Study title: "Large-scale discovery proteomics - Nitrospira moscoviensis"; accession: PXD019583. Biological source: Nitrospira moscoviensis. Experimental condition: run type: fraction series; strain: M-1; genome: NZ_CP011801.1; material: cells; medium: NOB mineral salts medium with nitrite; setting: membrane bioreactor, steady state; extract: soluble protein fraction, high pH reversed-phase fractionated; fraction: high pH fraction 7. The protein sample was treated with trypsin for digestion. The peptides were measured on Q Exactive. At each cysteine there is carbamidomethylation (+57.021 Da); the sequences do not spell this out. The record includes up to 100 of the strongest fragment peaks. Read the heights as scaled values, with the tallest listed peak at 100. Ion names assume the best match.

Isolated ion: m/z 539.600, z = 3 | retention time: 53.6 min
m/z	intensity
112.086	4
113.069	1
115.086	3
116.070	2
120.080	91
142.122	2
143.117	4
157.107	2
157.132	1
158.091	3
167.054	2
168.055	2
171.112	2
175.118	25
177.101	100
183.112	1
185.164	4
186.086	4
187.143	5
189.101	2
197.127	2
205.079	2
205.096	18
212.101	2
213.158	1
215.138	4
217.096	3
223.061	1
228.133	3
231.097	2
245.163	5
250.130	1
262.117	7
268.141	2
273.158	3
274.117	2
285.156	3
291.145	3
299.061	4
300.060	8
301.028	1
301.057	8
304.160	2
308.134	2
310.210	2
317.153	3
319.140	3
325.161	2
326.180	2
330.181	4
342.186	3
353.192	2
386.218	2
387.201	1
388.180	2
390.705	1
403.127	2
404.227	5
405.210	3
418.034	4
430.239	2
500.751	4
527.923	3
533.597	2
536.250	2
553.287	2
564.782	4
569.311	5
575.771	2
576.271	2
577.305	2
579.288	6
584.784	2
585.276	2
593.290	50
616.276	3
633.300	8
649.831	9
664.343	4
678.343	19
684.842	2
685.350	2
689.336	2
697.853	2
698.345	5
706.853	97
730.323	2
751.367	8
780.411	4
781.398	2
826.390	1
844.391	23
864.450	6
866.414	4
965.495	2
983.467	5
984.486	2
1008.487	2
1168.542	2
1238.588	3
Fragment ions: 175.118 is y1; 304.160 is y2; 405.210 is y3; 536.250 is y4; 633.300 is y5; 317.153 is y5++; 844.391 is y7; 500.751 is y8++; 564.782 is y9++; 593.290 is y10++; 649.831 is y11++; 678.343 is y12++; 706.853 is y13++; 205.096 is b2; 262.117 is b3; 319.140 is b4; 387.201 is b8++; 984.486 is b10; 157.107 is y1-H2O; 158.091 is y1-NH3; 388.180 is y3-NH3; 616.276 is y5-NH3; 730.323 is y6-NH3; 826.390 is y7-H2O; 983.467 is y8-NH3; 1168.542 is y10-NH3; 584.784 is y10-NH3++; 697.853 is y13-H2O++; 698.345 is y13-NH3++; 177.101 is a2; 291.145 is a4; 533.597 is precursor-H2O+++; 143.117 is GL-CO internal; 171.112 is GL internal; 186.086 is GQ internal; 212.101 is PN internal; 228.133 is GGL internal; 231.097 is TE internal; 285.156 is GGLG internal; 342.186 is GQR internal; 112.086 is R-NH3 immonium; 120.080 is F immonium
Assignment: GFGGLGQRPNPMTER
Confidence in the match: high
Also possible: none
Modifications: none
Chemical formula: C68H109N23O21S
Intensity explained: 76%
Bond coverage: 12 of 14
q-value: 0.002
Source protein: Uncharacterized protein (NITMOv2_1768, A0A0K2GB67)
Position in protein: 162-176
Species: Nitrospira moscoviensis
Neutral mass: 1615.778 Da
Residues the ladder does not order: G1-F2, P9-N10